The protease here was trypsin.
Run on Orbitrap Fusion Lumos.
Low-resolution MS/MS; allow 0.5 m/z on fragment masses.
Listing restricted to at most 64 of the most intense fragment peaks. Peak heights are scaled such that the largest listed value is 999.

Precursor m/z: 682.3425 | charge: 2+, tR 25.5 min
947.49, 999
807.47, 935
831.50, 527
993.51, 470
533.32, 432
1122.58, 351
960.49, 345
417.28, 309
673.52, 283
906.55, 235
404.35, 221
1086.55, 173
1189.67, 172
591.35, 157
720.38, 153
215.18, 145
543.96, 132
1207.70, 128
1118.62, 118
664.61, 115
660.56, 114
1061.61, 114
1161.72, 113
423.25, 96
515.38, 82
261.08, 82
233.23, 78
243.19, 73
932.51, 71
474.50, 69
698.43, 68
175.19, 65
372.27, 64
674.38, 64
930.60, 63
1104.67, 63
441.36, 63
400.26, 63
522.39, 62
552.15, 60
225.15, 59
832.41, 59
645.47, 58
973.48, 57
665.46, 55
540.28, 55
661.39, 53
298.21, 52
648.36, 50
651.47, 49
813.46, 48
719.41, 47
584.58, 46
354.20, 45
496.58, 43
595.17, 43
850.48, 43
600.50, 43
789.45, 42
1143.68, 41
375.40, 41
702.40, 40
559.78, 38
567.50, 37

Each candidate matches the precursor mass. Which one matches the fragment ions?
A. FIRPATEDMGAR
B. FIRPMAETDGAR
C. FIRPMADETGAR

Choice C (FIRPMADETGAR).

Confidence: 99%
Fragment assignments:
- 175.19: y1
- 233.23: a2
- 243.19: b2-H2O
- 261.08: b2
- 400.26: b3-NH3
- 404.35: y4
- 417.28: b3
- 515.38: y5-H2O
- 533.32: y5
- 645.47: b5
- 648.36: y6
- 673.52: parent-H2O^2
- 698.43: b6-H2O
- 702.40: y7-NH3
- 719.41: y7
- 813.46: b7-H2O
- 831.50: b7
- 850.48: y8
- 932.51: a8
- 947.49: y9
- 960.49: b8
- 1061.61: b9
- 1086.55: y10-NH3
- 1118.62: b10
- 1161.72: a11
- 1189.67: b11